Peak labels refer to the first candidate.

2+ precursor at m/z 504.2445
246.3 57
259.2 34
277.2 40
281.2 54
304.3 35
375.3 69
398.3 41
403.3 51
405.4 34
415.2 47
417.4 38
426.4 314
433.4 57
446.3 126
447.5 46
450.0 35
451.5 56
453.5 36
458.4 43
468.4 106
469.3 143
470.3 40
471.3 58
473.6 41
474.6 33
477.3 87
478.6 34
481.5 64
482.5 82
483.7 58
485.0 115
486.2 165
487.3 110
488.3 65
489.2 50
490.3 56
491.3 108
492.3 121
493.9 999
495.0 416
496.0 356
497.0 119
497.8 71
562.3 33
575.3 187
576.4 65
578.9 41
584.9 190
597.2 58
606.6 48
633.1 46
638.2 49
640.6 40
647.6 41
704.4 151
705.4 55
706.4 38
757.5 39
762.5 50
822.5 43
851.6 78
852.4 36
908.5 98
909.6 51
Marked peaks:
mz,ion
246.3,y2 +AR
375.3,y3 +E
446.3,y4 +A
575.3,y5 +E
704.4,y6 +E
851.6,y7 +F
426.4,y7 2+
908.5,y8 +G
304.3,b3 +VGF
433.4,b4 +E
562.3,b5 +E
762.5,b7 +AE
447.5,y4 isotope
576.4,y5 isotope
705.4,y6 isotope
852.4,y7 isotope
909.6,y8 isotope
Suggested sequence: VGFEEAEAR - 0.99
PTMs: none
Calculated mass: 1006.4720 Da
Matched intensity: 25%
Backbone bonds with an ion: 7 of 8
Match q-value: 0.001
Order not shown by the fragments: A8-R9

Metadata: Sample organism: Leishmania infantum. Affinity purification–mass spectrometry was used to define the interactomes of the Cullin-1-RING ligase components SKP1 and CUL1 in Leishmania infantum promastigotes. Lines expressing endogenously tagged 3xmyc-mCherry::SKP1 or 3xmyc-mCherry::CUL1 (three replicates each) were immunoprecipitated with anti-myc beads and compared to the untagged parental Cas9 T7 line (two replicates) as a negative control. Recorded for this sample: material: promastigote cells; genotype: 3xmyc-mCherry::CUL1 tagged; treatment: anti-myc pull-down, bait CUL1; extract: anti-myc immunoprecipitate, on-bead tryptic digest. The protease used was trypsin. MS instrument: LTQ Orbitrap Velos | fragmentation: CID. Expect fragment mass errors of up to 0.5 m/z.